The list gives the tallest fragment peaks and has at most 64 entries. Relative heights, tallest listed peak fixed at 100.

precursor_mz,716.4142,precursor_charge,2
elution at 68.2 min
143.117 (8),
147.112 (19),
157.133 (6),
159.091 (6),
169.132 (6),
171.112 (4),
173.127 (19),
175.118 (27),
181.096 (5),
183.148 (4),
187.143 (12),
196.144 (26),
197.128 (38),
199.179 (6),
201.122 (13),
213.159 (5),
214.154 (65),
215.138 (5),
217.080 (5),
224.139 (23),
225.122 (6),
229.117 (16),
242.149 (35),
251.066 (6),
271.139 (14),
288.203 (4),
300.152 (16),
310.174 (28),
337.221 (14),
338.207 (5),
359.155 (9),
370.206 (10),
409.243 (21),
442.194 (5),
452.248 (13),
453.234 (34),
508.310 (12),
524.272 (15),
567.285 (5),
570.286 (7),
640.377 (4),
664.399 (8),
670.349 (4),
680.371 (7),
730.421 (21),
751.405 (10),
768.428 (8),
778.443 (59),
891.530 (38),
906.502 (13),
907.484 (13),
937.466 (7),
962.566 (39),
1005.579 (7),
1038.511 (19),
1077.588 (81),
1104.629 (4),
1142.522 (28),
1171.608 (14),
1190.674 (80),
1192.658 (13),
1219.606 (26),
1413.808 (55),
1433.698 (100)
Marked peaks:
ion	m/z
y(1)+ +K	147.112
y(2)+ +Y	310.174
y(3)+ +V	409.243
y(4)+ +V	508.310
y(5)+ +K[Formyl]	664.399
y(6)+ +N	778.443
y(7)+ +I	891.530
y(8)+ +A	962.566
y(9)+ +D	1077.588
y(10)+ +I	1190.674
b(2)+ +QI	242.149
b(7)+	768.428
b(2)-H2O+	224.139
b(2)-NH3+	225.122
b(3)-H2O+	337.221
b(3)-NH3+	338.207
b(4)-H2O+	452.248
b(4)-NH3+	453.234
b(5)-NH3+	524.272
b(8)-H2O+	906.502
b(8)-NH3+	907.484
b(10)-H2O+	1104.629
a(2)+	214.154
internal ID-CO	201.122
internal ID	229.117
internal NK[Formyl]	271.139
internal IDA	300.152
internal NK[Formyl]V	370.206
Top candidate: QIIDAINK[Formyl]VVYK
Match probability: 90%
PTMs: formylation on K8 | Monoisotopic mass: 1430.8133 Da | Cleavages seen: 10 of 11 | Protein match: Collagen alpha-3(VI) chain (COL6A3, P12111) | Position in protein: 1701-1712 | Organism: Homo sapiens | Precursor neutral mass: 1430.814 Da

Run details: Source organism: Homo sapiens. The study compares the glomerular proteome of two forms of C3 glomerulopathy, dense deposit disease and C3 glomerulonephritis, to explain why deposits appear dense only in dense deposit disease. Glomeruli were laser-microdissected from kidney biopsies of patient cases and controls and analysed by label-free LC-MS/MS. The sample: material: laser-microdissected glomeruli (FFPE kidney biopsy); clinical group: dense deposit disease. Digestion was done with trypsin.